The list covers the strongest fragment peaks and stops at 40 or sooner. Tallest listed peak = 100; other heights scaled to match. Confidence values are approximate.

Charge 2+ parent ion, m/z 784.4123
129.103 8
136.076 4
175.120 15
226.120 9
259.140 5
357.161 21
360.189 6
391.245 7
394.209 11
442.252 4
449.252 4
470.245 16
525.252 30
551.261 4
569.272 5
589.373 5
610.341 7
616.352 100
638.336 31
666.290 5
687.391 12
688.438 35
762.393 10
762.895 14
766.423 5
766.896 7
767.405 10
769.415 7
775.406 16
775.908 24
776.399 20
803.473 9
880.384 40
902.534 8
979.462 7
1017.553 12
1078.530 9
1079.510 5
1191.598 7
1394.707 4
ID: SSGYRDVDVVLTTR
Est. probability: 99%
Mods: none
Molecular formula: C66H110N20O24
Error: +6.3 ppm
Matched intensity: 38%
Backbone bonds with an ion: 8 of 13
Neutral mass: 1566.810 Da
Peak assignments:
- y1, 175.120
- y5, 589.373
- y6, 688.438
- y7, 803.473
- y8, 902.534
- y9, 1017.553
- b5, 551.261
- b6, 666.290
- b8, 880.384
- b9, 979.462
- b10, 1078.530
- b11, 1191.598
- y2-17, 259.140
- y3-17, 360.189
- prec-18(2+), 775.406
- prec-17(2+), 775.908
- Y immonium, 136.076

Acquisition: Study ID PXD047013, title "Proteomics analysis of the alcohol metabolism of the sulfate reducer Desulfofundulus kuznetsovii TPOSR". Biological source: Desulfofundulus sp. TPOSR. The sample: strain: TPOSR (DSM 110707); genome: GCF_011393055.1; material: cells; treatment: methanol (20 mM) as electron donor; time: mid-exponential phase. Digest: trypsin. The fragmentation method was HCD, and the measurements were made on Orbitrap Exploris 480.